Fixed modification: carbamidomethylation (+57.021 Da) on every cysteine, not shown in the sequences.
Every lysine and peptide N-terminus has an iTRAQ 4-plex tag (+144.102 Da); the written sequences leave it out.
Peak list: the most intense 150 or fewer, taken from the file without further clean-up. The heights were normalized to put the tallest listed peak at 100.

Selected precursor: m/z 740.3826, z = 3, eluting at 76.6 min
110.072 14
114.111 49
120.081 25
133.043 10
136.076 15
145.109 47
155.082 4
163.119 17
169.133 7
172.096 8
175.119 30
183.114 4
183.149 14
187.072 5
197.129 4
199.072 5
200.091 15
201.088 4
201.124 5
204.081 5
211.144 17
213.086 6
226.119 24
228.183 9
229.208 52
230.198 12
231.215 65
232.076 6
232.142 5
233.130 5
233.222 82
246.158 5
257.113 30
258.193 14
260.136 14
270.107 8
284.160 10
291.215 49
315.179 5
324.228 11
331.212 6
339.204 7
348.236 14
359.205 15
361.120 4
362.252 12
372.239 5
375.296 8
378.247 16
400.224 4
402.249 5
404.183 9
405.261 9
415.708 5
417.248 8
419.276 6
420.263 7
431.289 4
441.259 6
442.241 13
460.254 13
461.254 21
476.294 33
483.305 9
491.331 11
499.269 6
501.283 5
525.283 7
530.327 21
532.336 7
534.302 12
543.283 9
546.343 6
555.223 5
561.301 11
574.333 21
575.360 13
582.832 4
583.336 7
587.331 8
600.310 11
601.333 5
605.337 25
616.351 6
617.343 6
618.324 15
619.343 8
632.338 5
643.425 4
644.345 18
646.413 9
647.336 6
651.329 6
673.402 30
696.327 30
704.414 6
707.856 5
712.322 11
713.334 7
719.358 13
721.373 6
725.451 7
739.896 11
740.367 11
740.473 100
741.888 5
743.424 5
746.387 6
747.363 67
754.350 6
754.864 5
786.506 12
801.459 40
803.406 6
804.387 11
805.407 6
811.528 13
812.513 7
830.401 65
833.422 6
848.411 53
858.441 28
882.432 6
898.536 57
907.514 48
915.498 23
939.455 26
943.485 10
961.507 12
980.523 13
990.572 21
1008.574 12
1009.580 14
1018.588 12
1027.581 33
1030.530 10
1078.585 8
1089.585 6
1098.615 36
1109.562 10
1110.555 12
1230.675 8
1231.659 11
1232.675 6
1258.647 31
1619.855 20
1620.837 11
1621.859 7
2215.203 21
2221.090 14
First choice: DVTTGETLCAESAPIILER
Assignment confidence: very high
Modified residues: only the fixed ones | Share of listed intensity explained: 30% | Bonds covered: 14 of 18 | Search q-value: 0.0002 | Protein match: Elongation factor G (fusA, Q5F5S3) | Position in protein: 389-407 | Observed mass: 2218.126 Da
Fragment ions: {"747.363": "b6", "830.401": "b7-18", "898.536": "y8", "848.411": "b7", "114.111": "reporter ion", "145.109": "whole tag", "1098.615": "y10", "1027.581": "y9", "1258.647": "y11", "175.119": "y1", "530.327": "y4", "359.205": "b2", "618.324": "b5", "260.136": "b1", "1009.580": "y9-18", "460.254": "b3", "442.241": "b3-18", "961.507": "b8", "600.310": "b5-18", "561.301": "b4", "324.228": "int(PII)", "943.485": "b8-18", "133.043": "imm. C(cam)", "543.283": "b4-18", "417.248": "y3", "441.259": "y8-17^2+", "331.212": "a2", "232.142": "a1", "400.224": "y3-17", "361.120": "int(CAE)"}

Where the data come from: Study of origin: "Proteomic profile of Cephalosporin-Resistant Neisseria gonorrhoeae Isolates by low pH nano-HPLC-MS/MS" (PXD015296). This sample is of Neisseria gonorrhoeae origin. Sample details: material: cells; medium: GC agar; time: 20 h growth; extract: whole-cell lysate, tryptic peptides; itraq channels: reference strain ATCC 49226 (114) and three cephalosporin-resistant clinical isolates (115, 116, 117). The proteins underwent trypsin digestion. Instrument | Q Exactive.